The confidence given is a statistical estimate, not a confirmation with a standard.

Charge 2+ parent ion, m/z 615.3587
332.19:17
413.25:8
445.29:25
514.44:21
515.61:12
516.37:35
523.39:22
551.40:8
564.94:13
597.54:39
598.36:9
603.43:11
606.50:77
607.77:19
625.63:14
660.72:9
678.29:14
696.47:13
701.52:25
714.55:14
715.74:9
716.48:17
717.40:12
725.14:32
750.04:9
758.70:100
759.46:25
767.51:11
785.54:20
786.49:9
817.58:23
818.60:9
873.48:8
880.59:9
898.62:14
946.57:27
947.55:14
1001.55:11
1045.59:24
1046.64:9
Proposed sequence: ALVETTVALANK (confidence 99%)
Mods: none; Chemical formula: C54H96N14O18; Monoisotopic mass: 1228.7027 Da; Protein match: Uncharacterized protein (CHLRE_12g494100v5, A0A2K3D1T9); Location: 833-844; Measured neutral mass: 1228.703 Da
Interpreted peaks: 332.19 -> y(3); 413.25 -> b(4); 445.29 -> y(4); 514.44 -> b(5) or y(10)-H2O^2; 516.37 -> y(5); 523.39 -> y(10)^2; 606.50 -> p-H2O^2; 696.47 -> b(7)-H2O; 714.55 -> b(7); 716.48 -> y(7); 767.51 -> b(8)-H2O; 785.54 -> b(8); 786.49 -> b(8) iso1; 817.58 -> y(8); 818.60 -> y(8) iso1; 880.59 -> b(9)-H2O; 898.62 -> b(9); 946.57 -> y(9); 947.55 -> y(9) iso1; 1045.59 -> y(10); 1046.64 -> y(10) iso1

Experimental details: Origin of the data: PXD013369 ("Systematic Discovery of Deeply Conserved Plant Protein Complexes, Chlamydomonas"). The sample was sourced from Chlamydomonas reinhardtii. The sample was digested using trypsin. Low-resolution MS/MS; allow 0.5 m/z on fragment masses.